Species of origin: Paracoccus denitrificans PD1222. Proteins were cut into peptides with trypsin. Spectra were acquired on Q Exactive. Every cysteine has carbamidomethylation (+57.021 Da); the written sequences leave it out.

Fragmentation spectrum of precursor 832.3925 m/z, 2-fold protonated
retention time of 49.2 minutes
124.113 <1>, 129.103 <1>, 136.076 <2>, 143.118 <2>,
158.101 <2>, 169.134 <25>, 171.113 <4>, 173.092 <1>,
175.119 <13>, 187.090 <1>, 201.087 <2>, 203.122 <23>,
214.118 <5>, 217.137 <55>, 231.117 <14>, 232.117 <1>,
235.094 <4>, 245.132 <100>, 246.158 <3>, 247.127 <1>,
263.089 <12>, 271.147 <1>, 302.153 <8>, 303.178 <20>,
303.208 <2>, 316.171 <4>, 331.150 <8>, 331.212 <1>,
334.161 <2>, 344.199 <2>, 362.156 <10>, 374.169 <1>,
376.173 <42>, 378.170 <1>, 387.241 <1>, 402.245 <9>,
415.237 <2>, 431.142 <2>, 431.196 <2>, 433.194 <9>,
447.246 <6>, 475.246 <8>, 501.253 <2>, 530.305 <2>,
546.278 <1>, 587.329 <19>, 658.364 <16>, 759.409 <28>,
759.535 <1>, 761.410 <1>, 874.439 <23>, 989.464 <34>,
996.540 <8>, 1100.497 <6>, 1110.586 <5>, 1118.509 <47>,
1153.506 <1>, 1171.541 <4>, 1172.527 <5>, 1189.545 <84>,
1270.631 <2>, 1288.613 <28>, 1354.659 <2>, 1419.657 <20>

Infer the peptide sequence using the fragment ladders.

The neutral mass of the precursor (m/z 832.3925, 2+) is 1662.770 Da.

In the y series, reading runs from the C-terminus and begins at water plus a proton (19.018):
y1 175.119: +156.101 = R
y2 246.158: +71.039 = A
y3 303.178: +57.020 = G
y4 402.245: +99.067 = V
y5 530.305: +128.060 = Q
y6 587.329: +57.024 = G
y7 658.364: +71.035 = A
y8 759.409: +101.045 = T
y9 874.439: +115.030 = D
y10 989.464: +115.025 = D
y11 1118.509: +129.045 = E
y12 1189.545: +71.036 = A
y13 1288.613: +99.068 = V
y14 1419.657: +131.044 = M
How far from the last y ion to MH+? 244.12 = a gap (could be F + P, or L/I + M, in either order)

Stepping through the b ions from the N-terminus, beginning from a proton (1.007):
b2 245.132: +244.125 = a gap (could be F + P, or L/I + M, in either order)
b3 376.173: +131.041 = M
b4 475.246: +99.073 = V
b5 546.278: +71.032 = A

Combined: [244.125]MVAEDDTAGQVGAR. These steps give only the mass of each gap.

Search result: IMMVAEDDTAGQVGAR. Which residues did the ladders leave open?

The gap of 244.125 is IM, calculated 244.125.
Its calculated mass is 1662.771 Da, and the precursor gives 1662.770.

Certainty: 0.99
Peak annotations: internal-VA-CO at 143.118; internal-VA at 171.113; internal-TA at 173.092; y1 at 175.119; internal-AE at 201.087; internal-MV-CO at 203.122; a2 at 217.137; internal-MV at 231.117; internal-MV isotope at 232.117; internal-MM-CO at 235.094; b2 at 245.132; y2 at 246.158; internal-MM at 263.089; internal-MVA at 302.153; y3 at 303.178; internal-MMV at 362.156; b3 at 376.173; y4 at 402.245; internal-AEDD at 431.142; internal-MVAE at 431.196; internal-MMVA at 433.194; a4 at 447.246; b4 at 475.246; y5 at 530.305; b5 at 546.278; y6 at 587.329; y7 at 658.364; y8 at 759.409; y9 at 874.439; y10 at 989.464; y11-H2O at 1100.497; y11 at 1118.509; y12-H2O at 1171.541; y12-NH3 at 1172.527; y12 at 1189.545; y13 at 1288.613; y14 at 1419.657